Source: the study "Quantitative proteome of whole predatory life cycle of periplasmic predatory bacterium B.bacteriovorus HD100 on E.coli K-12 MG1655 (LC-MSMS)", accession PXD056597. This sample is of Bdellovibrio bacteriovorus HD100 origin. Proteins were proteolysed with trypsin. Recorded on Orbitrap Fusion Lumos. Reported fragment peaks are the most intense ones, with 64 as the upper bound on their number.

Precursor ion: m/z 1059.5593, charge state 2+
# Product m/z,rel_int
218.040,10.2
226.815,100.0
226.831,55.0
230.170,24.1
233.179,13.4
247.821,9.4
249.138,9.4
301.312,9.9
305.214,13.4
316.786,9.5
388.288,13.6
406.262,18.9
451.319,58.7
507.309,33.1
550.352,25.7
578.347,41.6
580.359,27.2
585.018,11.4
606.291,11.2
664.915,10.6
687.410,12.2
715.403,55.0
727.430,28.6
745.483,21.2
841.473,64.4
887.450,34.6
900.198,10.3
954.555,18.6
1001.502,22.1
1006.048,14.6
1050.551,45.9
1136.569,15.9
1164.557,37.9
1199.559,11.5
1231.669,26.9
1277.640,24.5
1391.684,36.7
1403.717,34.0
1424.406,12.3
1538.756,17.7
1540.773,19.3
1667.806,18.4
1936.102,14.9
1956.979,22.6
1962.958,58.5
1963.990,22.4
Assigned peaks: 451.319 is y1 +K(+304.21), 580.359 is y2 +E, 727.430 is y3 +F, 841.473 is y4 +N, 954.555 is y5 +I, 1231.669 is y7 +NY, 1403.717 is y9 +GD, 1540.773 is y10 +H, 406.262 is b1 +(+304.21)-T, 507.309 is b2 +T, 578.347 is b3 +A, 715.403 is b4 +H, 887.450 is b6 +GD, 1001.502 is b7 +N, 1164.557 is b8 +Y, 1277.640 is b9 +I, 1391.684 is b10 +N, 1538.756 is b11 +F, 1667.806 is b12 +E, 550.352 is a3, 687.410 is a4, 1136.569 is a8, 1050.551 is parent-H2O++, 305.214 is whole tag
Interpretation: (+304.21)-TTAHGDNYINFEK(+304.21)
Assignment confidence: 99%
Mods: a TMTpro tag on the N-terminus and a TMTpro tag on K13
Chemical formula: C82[13C]14H146N20[15N]4O29
Theoretical neutral mass: 2117.1039 Da
Mass error: +0.1 ppm
Matched intensity: 61%
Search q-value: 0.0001
From protein: Cytochrome c oxidase subunit 1 (ctaD, Q6MR14)
Organism: Bdellovibrio bacteriovorus
Observed mass: 2117.104 Da
Order not fixed by the main ion series: G5-D6